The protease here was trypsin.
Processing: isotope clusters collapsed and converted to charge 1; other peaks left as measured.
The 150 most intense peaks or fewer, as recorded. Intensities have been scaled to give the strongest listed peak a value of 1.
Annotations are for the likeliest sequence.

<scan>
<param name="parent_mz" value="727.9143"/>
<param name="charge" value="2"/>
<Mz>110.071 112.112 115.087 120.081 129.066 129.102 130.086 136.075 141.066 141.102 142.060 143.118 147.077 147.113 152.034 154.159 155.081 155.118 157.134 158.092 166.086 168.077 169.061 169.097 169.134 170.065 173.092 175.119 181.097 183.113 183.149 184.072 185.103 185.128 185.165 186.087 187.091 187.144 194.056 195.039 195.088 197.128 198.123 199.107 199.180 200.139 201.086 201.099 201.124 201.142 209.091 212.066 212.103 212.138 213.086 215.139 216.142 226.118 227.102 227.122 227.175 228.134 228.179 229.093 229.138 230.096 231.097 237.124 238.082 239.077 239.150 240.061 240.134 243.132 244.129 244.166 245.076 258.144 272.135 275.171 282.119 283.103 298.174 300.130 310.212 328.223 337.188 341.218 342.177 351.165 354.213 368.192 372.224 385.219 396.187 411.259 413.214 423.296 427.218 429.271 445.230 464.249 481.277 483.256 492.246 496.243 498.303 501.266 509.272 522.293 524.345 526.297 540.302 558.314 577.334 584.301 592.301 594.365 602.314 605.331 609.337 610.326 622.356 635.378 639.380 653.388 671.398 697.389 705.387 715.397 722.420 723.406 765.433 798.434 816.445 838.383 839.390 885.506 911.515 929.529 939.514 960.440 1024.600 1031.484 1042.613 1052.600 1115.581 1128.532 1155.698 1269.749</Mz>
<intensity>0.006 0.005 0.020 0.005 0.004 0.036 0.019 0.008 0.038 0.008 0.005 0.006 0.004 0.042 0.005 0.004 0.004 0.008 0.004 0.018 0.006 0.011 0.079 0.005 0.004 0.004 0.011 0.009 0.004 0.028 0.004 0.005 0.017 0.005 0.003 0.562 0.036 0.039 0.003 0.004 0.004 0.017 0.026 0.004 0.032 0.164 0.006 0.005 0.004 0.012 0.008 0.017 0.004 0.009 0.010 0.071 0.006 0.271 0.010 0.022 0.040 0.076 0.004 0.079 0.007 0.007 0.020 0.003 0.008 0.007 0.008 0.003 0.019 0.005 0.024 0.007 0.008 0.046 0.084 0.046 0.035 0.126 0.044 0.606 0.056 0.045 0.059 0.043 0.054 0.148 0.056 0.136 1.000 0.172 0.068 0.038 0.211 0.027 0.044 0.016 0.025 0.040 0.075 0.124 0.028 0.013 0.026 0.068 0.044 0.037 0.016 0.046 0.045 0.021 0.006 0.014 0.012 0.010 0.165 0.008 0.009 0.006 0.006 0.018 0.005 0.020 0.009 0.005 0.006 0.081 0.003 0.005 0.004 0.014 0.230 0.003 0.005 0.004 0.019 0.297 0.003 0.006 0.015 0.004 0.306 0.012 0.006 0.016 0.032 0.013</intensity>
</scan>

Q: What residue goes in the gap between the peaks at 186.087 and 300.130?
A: The spacing of 114.043 matches asparagine (N), whose residue mass is 114.043.

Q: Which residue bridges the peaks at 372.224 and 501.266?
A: Gap: 129.042 | Match: glutamate (E) | Residue mass: 129.043

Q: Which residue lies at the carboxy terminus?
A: It is lysine (K).

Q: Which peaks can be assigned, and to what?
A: y3+ 372.224, b3+ 300.130, b2+ 186.087, y9+ 1042.613, y8+ 929.529, internal PQ 226.118, y7+ 816.445, b4+ 413.214, a4+ 385.219, y5+ 602.314, internal NI-CO 200.139, b3-NH3+ 283.103, y4-H2O+ 483.256, a3+ 272.135, y6+ 715.397, b2-NH3+ 169.061, internal NN 229.093, internal NI 228.134, internal IT 215.139, y4+ 501.266, b4-NH3+ 396.187, internal IIT-H2O 310.212, y3-H2O+ 354.213, internal NNI 342.177, y2+ 275.171, b5+ 526.297, y2-NH3+ 258.144, internal IIT 328.223, b5-NH3+ 509.272, internal NII 341.218, y1+ 147.113, internal II 227.175, internal IT-CO 187.144, b2+ isotope 187.091, y1-H2O+ 129.102, b3-H2O+ 282.119, y10+ 1155.698, internal II-CO 199.180, internal PQ-CO 198.123, a5+ 498.303, internal TITE 445.230, internal PQ isotope 227.122, internal TE 231.097, y1-NH3+ 130.086, y8-H2O+ 911.515, y11++ 635.378, a2+ 158.092, internal IT-H2O 197.128, internal ITIT 429.271, y9-H2O+ 1024.600, y5-H2O+ 584.301, y7-H2O+ 798.434, y11+ 1269.749, b2-H2O+ 168.077, internal EP 227.102, internal TE-H2O 213.086, internal EP-H2O 209.091, internal NI isotope 229.138, internal NN isotope 230.096, b6-NH3+ 622.356, internal IT isotope 216.142, y6-H2O+ 697.389, b6+ 639.380, internal NN-CO 201.099, b7-NH3+ 723.406, b2-NH3+ isotope 170.065, internal II isotope 228.179, internal EP-CO 199.107, b7-H2O+ 722.420

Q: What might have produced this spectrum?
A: ANNIIITITEPQK, firm

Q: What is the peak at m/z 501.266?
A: The annotation at m/z 501.266 is y4+, which stands for the last 4 residues (EPQK), charge 1+.

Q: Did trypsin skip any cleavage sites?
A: Zero missed sites.